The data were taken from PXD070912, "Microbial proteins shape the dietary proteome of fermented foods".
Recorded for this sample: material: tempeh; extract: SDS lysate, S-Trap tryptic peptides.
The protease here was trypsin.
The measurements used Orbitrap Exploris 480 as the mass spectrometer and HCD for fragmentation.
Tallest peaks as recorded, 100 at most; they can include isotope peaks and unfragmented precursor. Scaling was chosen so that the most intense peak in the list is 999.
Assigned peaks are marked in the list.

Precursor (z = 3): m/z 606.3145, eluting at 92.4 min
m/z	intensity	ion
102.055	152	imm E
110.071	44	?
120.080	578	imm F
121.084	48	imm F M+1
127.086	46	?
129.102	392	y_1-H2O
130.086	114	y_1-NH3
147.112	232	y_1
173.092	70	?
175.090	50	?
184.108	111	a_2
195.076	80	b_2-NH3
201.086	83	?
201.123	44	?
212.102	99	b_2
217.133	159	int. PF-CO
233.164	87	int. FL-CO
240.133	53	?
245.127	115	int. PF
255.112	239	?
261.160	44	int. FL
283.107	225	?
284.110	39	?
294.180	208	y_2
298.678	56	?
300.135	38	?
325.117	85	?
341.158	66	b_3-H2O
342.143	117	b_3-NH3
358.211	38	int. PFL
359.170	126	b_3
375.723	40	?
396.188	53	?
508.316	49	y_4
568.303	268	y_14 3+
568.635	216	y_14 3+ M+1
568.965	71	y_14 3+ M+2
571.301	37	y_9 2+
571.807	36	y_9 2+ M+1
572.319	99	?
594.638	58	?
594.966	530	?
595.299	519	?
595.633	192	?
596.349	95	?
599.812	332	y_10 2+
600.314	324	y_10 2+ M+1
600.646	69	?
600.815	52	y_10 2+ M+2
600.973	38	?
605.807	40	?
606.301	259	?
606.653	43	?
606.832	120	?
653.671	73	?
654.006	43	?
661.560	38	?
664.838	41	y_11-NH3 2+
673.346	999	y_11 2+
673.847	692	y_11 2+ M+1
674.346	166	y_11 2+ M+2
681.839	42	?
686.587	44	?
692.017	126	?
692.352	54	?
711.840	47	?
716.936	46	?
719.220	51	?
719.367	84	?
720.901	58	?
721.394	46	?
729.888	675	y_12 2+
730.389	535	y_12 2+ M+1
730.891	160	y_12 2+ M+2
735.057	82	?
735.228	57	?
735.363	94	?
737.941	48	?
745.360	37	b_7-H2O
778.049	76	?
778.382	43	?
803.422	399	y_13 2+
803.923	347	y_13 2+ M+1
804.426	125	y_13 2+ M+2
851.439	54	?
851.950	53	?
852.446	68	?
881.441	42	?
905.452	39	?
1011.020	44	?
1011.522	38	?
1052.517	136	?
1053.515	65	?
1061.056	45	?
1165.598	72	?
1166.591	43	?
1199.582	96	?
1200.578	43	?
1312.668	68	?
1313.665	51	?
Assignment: NPFLFGSNRFETLFK [0.99]
Molecular formula: C87H125N21O22
Monoisotopic mass: 1815.9308 Da
Error: -5.0 ppm
Explained intensity: 61%
Bonds covered: 9 of 14
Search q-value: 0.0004
Neutral mass: 1815.922 Da
Order not fixed by the main ion series: S7-E11, T12-L13